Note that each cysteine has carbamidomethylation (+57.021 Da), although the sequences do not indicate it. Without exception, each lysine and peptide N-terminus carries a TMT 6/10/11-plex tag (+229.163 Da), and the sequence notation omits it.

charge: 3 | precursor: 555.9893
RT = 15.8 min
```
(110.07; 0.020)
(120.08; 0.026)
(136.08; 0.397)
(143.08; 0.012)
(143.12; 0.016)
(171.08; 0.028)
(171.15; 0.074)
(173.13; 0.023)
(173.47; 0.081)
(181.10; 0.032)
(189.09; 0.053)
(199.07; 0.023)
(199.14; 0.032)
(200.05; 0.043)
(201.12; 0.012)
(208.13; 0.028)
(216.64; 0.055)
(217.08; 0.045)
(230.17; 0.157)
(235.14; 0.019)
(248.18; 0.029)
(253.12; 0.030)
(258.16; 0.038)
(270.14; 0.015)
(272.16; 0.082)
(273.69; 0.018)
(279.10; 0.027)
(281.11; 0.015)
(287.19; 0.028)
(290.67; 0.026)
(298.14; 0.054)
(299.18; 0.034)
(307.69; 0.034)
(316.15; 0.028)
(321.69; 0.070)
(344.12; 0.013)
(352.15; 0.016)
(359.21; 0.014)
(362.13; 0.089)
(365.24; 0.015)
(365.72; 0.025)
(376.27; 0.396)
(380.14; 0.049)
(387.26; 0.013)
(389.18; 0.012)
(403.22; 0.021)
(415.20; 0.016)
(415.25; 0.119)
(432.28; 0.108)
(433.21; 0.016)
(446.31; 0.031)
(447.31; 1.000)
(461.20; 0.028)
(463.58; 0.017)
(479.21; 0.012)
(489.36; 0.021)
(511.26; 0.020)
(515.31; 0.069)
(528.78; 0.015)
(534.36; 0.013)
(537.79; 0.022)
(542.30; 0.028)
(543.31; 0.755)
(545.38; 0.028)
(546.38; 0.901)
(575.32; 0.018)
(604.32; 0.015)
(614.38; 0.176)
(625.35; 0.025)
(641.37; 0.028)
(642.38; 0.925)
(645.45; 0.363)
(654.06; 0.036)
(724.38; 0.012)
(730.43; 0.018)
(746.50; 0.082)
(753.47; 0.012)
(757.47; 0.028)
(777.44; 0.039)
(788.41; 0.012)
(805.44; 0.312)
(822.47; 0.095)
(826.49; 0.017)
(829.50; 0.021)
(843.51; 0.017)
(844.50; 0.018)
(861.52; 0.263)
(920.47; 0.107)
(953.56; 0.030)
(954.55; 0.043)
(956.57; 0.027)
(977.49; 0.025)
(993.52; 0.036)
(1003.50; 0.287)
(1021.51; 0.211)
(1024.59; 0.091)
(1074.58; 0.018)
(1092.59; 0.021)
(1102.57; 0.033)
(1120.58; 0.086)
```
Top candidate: GQQVYN(+0.98)TVVAK (firm, 99%)
PTMs: deamidation on N6; Molecular formula: C69[13C]8H126N16[15N]2O22; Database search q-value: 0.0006; Protein's organism: Chaetomium thermophilum; Measured neutral mass: 1664.946 Da; Order not shown by the fragments: none
Peak assignments: y2 447.31, b4 642.38, y3 546.38, b3 543.31, imm Y 136.08, y1 376.27, y4 645.45, b5 805.44, b7-H2O 1003.50, y6 861.52, b7 1021.51, a4 614.38, whole tag 230.17, b2 415.25, b6 920.47, y7 1024.59, internal-YN(+0.98)T-H2O 362.13, b8 1120.58, y5 746.50, internal-VV-CO 171.15, a3 515.31, internal-N(+0.98)TV-H2O 298.14, internal-N(+0.98)T-CO 189.09, internal-YN(+0.98)T 380.14, internal-N(+0.98)T 217.08, a5 777.44, a7 993.52, b8-H2O 1102.57, internal-VV 199.14, internal-N(+0.98)TV 316.15, b1 287.19, internal-YN(+0.98) 279.10, b4-NH3 625.35, internal-TV-CO 173.13, internal-N(+0.98)T-H2O 199.07, a8 1092.59, y3²⁺ 273.69, y6-NH3 844.50, y6-H2O 843.51, y5-NH3²⁺ 365.24, a2 387.26, internal-TV 201.12, internal-VYN(+0.98)T 479.21, b5-NH3 788.41

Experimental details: This sample is of Thermochaetoides thermophila origin. Recorded for this sample: strain: CGMCC 3.17990; material: mycelium; medium: CCM medium; time: 3 days growth; temperature: 30, 50 and 55 °C mixed in one TMT set; fraction: 1. Proteins were digested with trypsin. Instrument: Q Exactive Plus (fragmentation by HCD).